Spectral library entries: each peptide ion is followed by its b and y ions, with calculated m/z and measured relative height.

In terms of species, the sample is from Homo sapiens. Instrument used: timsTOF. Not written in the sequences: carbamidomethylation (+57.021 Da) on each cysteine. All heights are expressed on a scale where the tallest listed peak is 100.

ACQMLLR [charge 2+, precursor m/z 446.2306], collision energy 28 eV
232.075:6 b2;
288.203:22 y2;
360.134:6 b3;
401.287:32 y3;
491.174:4 b4;
532.328:55 y4;
604.258:10 b5;
660.386:100 y5;
820.417:6 y6

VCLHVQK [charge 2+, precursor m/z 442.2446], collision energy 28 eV
260.106:22 b2;
374.240:22 y3;
510.249:49 b4;
511.299:70 y4;
609.318:28 b5;
624.383:43 y5;
737.376:45 b6;
784.413:100 y6

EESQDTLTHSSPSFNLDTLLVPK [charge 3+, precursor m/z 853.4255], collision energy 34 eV
244.166:75 y2;
343.234:54 y3;
569.402:60 y5;
608.260:57 b11^2;
670.450:37 y6;
672.382:74 y12^2;
715.898:81 y13^2;
773.836:71 b14^2;
785.477:79 y7;
827.944:51 y15^2;
830.858:54 b15^2;
878.467:68 y16^2;
898.561:74 y8;
904.389:75 b8;
1012.604:58 y9;
1043.047:57 y19^2;
1107.076:55 y20^2;
1108.521:100 b20^2;
1150.592:57 y21^2;
1158.056:31 b21^2;
1159.672:38 y10;
1206.582:33 b22^2;
1215.512:35 b11;
1343.757:33 y12

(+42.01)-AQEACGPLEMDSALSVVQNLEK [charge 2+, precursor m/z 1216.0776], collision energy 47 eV
276.155:100 y2;
371.156:100 b3;
389.239:49 y3;
442.193:79 b4;
503.282:57 y4;
602.224:36 b5;
631.341:61 y5;
659.245:32 b6;
730.409:63 y6;
869.382:27 b8;
916.510:38 y8;
998.425:54 b9;
1029.594:35 y9;
1100.631:27 y10;
1129.465:50 b10;
1187.663:55 y11;
1244.492:40 b11;
1302.690:53 y12;
1331.524:51 b12;
1402.561:27 b13;
1433.730:28 y13;
1515.645:31 b14

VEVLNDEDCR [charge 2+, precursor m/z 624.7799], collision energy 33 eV
229.118:44 b2;
328.187:14 b3;
335.150:51 y2;
441.271:21 b4;
450.177:12 y3;
579.219:40 y4;
694.246:41 y5;
808.289:48 y6;
921.373:100 y7;
1020.441:39 y8;
1149.484:20 y9

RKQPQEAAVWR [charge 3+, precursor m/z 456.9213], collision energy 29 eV
285.203:45 b2;
361.198:27 y2;
366.195:17 y6^2;
384.212:71 b6^2;
413.262:43 b3;
455.249:25 b8^2;
460.267:30 y3;
531.304:67 y4;
602.341:100 y5;
731.383:33 y6;
767.416:11 b6;
838.453:27 b7;
859.442:38 y7;
909.490:14 b8;
956.495:20 y8

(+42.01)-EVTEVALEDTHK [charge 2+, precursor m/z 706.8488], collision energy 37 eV
284.172:14 y2;
501.219:54 b4;
600.288:29 b5;
629.289:52 y5;
671.325:57 b6;
742.373:72 y6;
784.409:21 b7;
813.410:100 y7;
912.479:22 y8;
913.451:32 b8;
1028.478:30 b9;
1041.521:21 y9;
1266.585:21 b11